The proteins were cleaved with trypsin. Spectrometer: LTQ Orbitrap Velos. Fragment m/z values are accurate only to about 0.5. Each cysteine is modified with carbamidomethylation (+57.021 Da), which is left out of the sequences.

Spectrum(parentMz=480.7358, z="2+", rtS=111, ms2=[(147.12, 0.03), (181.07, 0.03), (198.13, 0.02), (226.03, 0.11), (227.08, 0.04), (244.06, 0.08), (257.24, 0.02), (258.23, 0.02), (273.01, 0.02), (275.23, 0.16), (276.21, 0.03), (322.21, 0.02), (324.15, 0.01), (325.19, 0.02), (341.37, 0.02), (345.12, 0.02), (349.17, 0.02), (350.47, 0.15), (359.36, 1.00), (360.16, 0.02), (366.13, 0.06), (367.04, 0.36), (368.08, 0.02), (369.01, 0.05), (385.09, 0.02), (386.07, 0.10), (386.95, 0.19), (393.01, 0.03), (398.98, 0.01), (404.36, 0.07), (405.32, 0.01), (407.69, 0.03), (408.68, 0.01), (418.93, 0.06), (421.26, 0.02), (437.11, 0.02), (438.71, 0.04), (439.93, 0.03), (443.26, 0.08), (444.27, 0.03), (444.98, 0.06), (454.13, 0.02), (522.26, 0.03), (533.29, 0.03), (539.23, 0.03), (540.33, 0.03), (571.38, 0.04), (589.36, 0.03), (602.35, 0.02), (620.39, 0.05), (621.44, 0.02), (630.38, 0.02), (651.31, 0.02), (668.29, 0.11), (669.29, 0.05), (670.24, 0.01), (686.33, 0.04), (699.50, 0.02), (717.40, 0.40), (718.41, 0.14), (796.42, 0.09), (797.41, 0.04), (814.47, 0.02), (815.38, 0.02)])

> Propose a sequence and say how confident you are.
1. QDPSEEKK: confident

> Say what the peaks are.
147.12 (y1) | 226.03 (b2-H2O) | 244.06 (b2) | 257.24 (y2-H2O) | 275.23 (y2) | 350.47 (y6-H2O(2+)) | 359.36 (y6(2+)) | 404.36 (y3) | 405.32 (y3 iso1) | 533.29 (y4) | 539.23 (b5-H2O) | 620.39 (y5) | 621.44 (y5 iso1) | 668.29 (b6-H2O) | 686.33 (b6) | 699.50 (y6-H2O) | 717.40 (y6) | 718.41 (y6 iso1) | 796.42 (b7-H2O) | 815.38 (y7-NH3)

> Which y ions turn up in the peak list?
y1, y2, y3, y4, y5 and y6.

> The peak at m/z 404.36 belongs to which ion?
The peak at m/z 404.36 is the ion y3, which here means the last 3 residues (EKK), charge 1+.

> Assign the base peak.
Ion: y6(2+). m/z: 359.36. Corresponds to the last 6 residues (PSEEKK), charge 2+.

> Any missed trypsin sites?
1; cleavage was missed after K7.